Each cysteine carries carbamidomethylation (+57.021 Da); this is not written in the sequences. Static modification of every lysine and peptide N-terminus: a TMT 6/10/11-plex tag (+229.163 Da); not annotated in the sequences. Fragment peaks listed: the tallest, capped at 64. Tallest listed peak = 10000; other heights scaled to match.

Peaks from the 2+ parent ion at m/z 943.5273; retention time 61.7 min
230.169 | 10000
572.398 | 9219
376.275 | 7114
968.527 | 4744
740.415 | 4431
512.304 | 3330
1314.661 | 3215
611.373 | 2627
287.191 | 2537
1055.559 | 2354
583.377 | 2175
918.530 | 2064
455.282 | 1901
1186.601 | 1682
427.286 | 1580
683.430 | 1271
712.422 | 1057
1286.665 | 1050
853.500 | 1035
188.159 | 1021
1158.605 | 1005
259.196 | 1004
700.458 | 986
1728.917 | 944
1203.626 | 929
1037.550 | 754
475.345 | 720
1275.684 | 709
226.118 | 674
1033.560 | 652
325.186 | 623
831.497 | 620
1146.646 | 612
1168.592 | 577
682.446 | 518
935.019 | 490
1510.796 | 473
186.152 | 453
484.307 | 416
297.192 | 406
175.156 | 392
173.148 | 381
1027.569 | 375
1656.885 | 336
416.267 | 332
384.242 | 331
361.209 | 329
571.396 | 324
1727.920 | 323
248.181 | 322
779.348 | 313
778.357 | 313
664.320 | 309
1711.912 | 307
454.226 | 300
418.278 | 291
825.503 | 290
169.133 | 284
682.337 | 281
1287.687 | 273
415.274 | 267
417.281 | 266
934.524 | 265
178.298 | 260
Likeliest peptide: GPAGVELN(deam)SMQPVK (prob. 0.99)
Modifications: deamidation on N8; Monoisotopic mass: 1885.0385 Da; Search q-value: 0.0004; Observed mass: 1885.040 Da; Order not shown by the fragments: none
Marked peaks: 226.12 int QP, 230.17 whole tag, 259.20 a(1), 287.19 b(1), 325.19 int QPV, 376.28 y(1), 384.24 b(2), 427.29 a(3), 455.28 b(3), 475.35 y(2), 484.31 a(4), 512.30 b(4), 572.40 y(3), 583.38 a(5), 611.37 b(5), 682.45 y(4)-H2O, 683.43 y(4)-NH3, 700.46 y(4), 712.42 a(6), 740.42 b(6), 825.50 a(7), 831.50 y(5), 853.50 b(7), 918.53 y(6), 934.52 p-H2O^2+, 935.02 p-NH3^2+, 968.53 b(8), 1027.57 a(9), 1033.56 y(7), 1037.55 b(9)-H2O, 1055.56 b(9), 1146.65 y(8), 1158.61 a(10), 1168.59 b(10)-H2O, 1186.60 b(10), 1275.68 y(9), 1286.67 a(11), 1314.66 b(11)

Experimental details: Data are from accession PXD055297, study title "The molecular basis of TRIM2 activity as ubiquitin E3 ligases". The study's record names Homo sapiens and Mus musculus. The sample: method: TMT isobaric labelling, high pH reversed-phase fractionation, nanoLC-MS/MS DDA; fraction: fraction 11. Digestion protease: trypsin. Fragmentation by HCD.